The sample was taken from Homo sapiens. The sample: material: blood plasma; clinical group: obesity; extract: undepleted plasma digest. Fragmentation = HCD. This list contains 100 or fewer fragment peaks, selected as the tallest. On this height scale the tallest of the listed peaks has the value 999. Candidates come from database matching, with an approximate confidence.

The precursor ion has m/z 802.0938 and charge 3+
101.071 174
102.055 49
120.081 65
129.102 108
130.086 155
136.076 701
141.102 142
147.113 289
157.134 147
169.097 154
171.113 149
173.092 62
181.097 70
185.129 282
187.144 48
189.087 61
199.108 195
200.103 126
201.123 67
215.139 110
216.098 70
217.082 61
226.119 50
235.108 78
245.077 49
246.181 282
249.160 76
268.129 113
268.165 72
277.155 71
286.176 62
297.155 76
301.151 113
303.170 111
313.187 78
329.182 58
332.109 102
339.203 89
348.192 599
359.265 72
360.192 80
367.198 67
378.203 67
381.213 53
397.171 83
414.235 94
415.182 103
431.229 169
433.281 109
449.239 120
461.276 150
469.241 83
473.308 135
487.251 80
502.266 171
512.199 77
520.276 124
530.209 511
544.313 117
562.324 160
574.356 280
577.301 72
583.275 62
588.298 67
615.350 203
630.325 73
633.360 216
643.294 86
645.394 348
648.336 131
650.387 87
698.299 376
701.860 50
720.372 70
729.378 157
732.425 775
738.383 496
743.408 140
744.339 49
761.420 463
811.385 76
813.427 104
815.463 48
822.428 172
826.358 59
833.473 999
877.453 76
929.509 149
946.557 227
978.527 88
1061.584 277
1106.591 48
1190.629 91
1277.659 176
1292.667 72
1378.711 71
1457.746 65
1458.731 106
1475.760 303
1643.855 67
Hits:
#1 LAYLTAQPAPTSEDLTSATNIVK, probability 0.99
Modified residues: none; Elemental formula: C106H174N26O37; Monoisotopic mass: 2403.2533 Da; Mass error: +2.6 ppm; Intensity explained: 82%; Source protein: Alpha-2-macroglobulin (A2M, P01023); Residues whose order the peaks leave open: L1-A2, P8-A9
Ion assignments:
mz,ion
101.071,immonium Q
102.055,immonium E
129.102,y1-H2O
130.086,y1-NH3
136.076,immonium Y
141.102,internal PA-CO
147.113,y1
157.134,a2
169.097,internal PA
171.113,internal PT-CO
173.092,internal TA
181.097,internal PT-H2O
185.129,b2
187.144,internal LT-CO
189.087,internal TS
199.108,internal PT
200.103,internal AQ
215.139,internal LT
216.098,internal TN
217.082,internal SE
226.119,internal QP
235.108,internal AY
245.077,internal ED
246.181,y2
249.160,internal YL-CO
268.165,internal LTA-H2O
277.155,internal YL
286.176,internal LTA
297.155,internal AQP
301.151,internal TAQ
329.182,internal TNI
332.109,internal SED
348.192,b3
359.265,y3
360.192,internal YLT-H2O
367.198,internal PAPT
378.203,internal YLT
414.235,internal LTAQ
415.182,internal PTSE
433.281,a4
449.239,internal AYLT
461.276,b4
473.308,y4
530.209,internal PTSED
544.313,b5-H2O
562.324,b5
574.356,y5
583.275,internal PAPTSE
615.350,b6-H2O
630.325,y12-H2O++
633.360,b6
643.294,internal PTSEDL
645.394,y6
729.378,y14-H2O++
732.425,y7
738.383,y14++
743.408,b7-H2O
761.420,b7
813.427,y16-H2O++
815.463,y8-H2O
822.428,y16++
833.473,y8
877.453,y17-H2O++
929.509,b9
946.557,y9
1061.584,y10
1190.629,y11
1277.659,y12
1378.711,y13
1457.746,y14-H2O
1475.760,y14
1643.855,y16